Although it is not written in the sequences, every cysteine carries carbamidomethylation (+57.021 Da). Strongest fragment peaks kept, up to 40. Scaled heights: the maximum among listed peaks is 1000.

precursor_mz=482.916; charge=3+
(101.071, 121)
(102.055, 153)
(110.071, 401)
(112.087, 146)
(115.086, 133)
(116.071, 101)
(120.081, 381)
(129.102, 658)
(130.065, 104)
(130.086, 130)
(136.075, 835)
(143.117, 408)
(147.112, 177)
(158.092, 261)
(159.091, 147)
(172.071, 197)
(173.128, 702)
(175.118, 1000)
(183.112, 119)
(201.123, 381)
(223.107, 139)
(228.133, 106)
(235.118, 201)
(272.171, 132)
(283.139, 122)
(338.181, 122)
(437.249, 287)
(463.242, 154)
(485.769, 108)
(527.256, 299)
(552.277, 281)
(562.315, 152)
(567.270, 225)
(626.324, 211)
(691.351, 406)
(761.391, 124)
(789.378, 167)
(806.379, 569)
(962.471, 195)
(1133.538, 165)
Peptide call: ISLGNGVDEVCKR, high, 99%
Elemental formula: C59H103N19O21S
Calculated monoisotopic mass: 1445.7297 Da
Intensity explained: 45%
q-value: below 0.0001
From protein: Formyl transferase N-terminal domain-containing protein (PTTT1_LOCUS29656, A0A8J9TPY3)
Position in protein: 76-88
Protein's organism: Phaeodactylum tricornutum
Residues the ladder does not order: I1-S2, G4-N5, G6-V7, C11-K12
Peak assignments: {"102.055": "immonium E", "112.087": "immonium R-NH3", "158.092": "y1-NH3", "172.071": "int GN", "173.128": "a2", "175.118": "y1", "183.112": "b2-H2O", "201.123": "b2", "463.242": "y3", "562.315": "y4", "567.270": "y10++", "691.351": "y5", "806.379": "y6", "962.471": "y8", "1133.538": "y10"}

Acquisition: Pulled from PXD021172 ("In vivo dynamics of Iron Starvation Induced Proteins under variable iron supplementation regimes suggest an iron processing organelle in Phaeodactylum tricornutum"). Sample origin: Phaeodactylum tricornutum. The sample: material: cells. Proteolysis was carried out with trypsin. MS instrument: Q Exactive Plus.